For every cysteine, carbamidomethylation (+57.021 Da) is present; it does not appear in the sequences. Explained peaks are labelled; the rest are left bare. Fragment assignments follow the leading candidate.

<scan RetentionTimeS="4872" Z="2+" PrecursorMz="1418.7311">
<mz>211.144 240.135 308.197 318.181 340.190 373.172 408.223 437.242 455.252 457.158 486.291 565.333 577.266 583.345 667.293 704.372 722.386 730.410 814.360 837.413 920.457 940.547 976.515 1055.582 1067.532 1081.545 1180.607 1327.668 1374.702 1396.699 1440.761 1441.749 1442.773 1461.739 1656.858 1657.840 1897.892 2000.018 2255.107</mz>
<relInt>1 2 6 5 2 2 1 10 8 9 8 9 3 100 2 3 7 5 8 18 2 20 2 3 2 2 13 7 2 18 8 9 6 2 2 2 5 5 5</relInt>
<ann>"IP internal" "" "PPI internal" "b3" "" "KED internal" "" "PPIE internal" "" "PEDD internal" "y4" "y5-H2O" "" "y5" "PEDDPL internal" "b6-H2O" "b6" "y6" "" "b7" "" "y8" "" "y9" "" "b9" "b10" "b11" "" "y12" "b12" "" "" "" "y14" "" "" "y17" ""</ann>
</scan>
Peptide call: LFGFKEDPFVFIPEDDPLFPPIEK (secure)
Modifications: none
Molecular formula: C140H198N26O37
Share of listed intensity explained: 81%
Backbone bonds with an ion: 12 of 23
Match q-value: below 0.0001
Protein match: RNA cytosine C(5)-methyltransferase NSUN2 (NSUN2, Q08J23)
Organism: Homo sapiens
Measured neutral mass: 2835.448 Da
Order taken from the database: L1-G3, F4-E6, P8-F9, P13-D15, P17-L18, P21-K24

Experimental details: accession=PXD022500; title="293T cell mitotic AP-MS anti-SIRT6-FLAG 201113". Sample origin: Homo sapiens. Conditions of this sample: strain: HEK293T; material: cells; treatment: paclitaxel (mitotic arrest); time: mitosis; medium: DMEM with 10% fetal bovine serum; extract: anti-FLAG immunoprecipitation, in-gel digest. Digestion: trypsin. Acquired on Q Exactive HF with HCD.